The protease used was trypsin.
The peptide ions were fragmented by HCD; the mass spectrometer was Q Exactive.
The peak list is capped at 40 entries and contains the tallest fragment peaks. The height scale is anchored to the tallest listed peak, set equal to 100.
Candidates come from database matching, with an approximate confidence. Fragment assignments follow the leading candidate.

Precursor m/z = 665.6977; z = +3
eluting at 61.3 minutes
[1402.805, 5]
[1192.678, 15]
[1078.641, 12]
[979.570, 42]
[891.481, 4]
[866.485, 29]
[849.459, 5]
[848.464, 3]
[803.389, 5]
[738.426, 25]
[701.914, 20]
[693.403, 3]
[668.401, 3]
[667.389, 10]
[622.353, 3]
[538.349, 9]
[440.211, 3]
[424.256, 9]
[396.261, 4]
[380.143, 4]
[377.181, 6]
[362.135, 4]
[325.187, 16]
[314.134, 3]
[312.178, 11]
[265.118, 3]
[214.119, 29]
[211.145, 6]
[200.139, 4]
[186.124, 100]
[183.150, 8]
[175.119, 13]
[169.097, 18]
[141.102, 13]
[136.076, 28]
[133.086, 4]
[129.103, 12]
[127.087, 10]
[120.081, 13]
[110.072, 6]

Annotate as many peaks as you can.
- H immonium, 110.072
- Y immonium, 136.076
- y1, 175.119
- internal-PL-CO, 183.150
- a2, 186.124
- internal-PL, 211.145
- b2, 214.119
- internal-YT, 265.118
- y2, 312.178
- internal-TDP, 314.134
- internal-PLN, 325.187
- internal-YTD-H2O, 362.135
- b3, 377.181
- internal-YTD, 380.143
- internal-PLNV, 424.256
- internal-DPLN, 440.211
- y4, 538.349
- y5, 667.389
- y12-NH3²⁺, 693.403
- y12²⁺, 701.914
- y6, 738.426
- b7, 803.389
- y7-NH3, 849.459
- y7, 866.485
- y15²⁺, 891.481
- y8, 979.570
- y9, 1078.641
- y10, 1192.678
- y12, 1402.805

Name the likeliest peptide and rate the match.
NVYTDPLNVLQAELLHR
How sure: 99%

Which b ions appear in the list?
b2, b3 and b7.

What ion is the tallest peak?
Assignment for m/z 186.124: a2, i.e. the first 2 residues (NV), charge 1+, minus CO.

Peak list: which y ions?
y1, y2, y4, y5, y6, y7, y8, y9, y10, y12 and y15.